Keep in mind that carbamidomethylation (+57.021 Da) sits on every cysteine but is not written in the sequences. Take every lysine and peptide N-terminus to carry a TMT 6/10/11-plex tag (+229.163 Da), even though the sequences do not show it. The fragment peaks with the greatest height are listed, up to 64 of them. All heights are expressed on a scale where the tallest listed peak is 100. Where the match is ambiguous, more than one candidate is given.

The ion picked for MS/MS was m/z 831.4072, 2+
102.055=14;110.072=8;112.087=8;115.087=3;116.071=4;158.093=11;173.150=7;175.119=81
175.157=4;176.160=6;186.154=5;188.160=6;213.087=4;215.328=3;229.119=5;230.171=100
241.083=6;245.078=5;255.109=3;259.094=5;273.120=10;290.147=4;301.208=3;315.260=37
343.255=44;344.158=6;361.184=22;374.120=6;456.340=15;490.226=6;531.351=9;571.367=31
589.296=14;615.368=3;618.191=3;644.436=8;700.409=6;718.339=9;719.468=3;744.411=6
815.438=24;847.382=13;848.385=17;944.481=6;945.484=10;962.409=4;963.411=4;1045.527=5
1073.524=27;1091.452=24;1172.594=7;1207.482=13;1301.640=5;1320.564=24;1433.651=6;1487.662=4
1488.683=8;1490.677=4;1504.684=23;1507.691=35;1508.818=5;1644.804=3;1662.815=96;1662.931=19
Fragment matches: 175.119 = y1+ +R, 290.147 = y2+ +D, 361.184 = y3+ +A, 490.226 = y4+ +E, 589.296 = y5+ +V, 718.339 = y6+ +E, 847.382 = y7+ +E, 962.409 = y8+ +D, 1091.452 = y9+ +E, 343.255 = b1+ +I, 456.340 = b2+ +I, 571.367 = b3+ +D, 700.409 = b4+ +E, 815.438 = b5+ +D, 944.481 = b6+ +E, 1073.524 = b7+ +E, 1172.594 = b8+ +V, 1301.640 = b9+ +E, 158.093 = y1-NH3+, 273.120 = y2-NH3+, 344.158 = y3-NH3+, 315.260 = a1+, 1045.527 = a7+, 229.119 = internal-ID, 241.083 = internal-EE-H2O, 245.078 = internal-DE, 259.094 = internal-EE, 374.120 = internal-EDE, 102.055 = imm(E), 112.087 = imm(R-NH3), 230.171 = whole tag, 963.411 = y8+ 13C
Interpretation: IIDEDEEVEADR (prob. 99%)
Elemental formula: C66[13C]4H113N16[15N]O29; Monoisotopic mass: 1660.7995 Da; Bond coverage: 11 of 11; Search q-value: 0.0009

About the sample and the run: Sample species: Homo sapiens. Sample conditions: strain: iPSC line with NKX2-1 GFP and SFTPC tdTomato reporters; material: iPSC-derived alveolar epithelial type 2 cells; genotype: doxycycline-inducible KRAS G12D in AAVS1; extract: whole proteome; tmt mix: doxycycline vs vehicle. Protease: trypsin. These spectra were measured on Q Exactive HF-X. Multiply charged fragments may be listed at their singly charged m/z, since the data were charge-deconvoluted.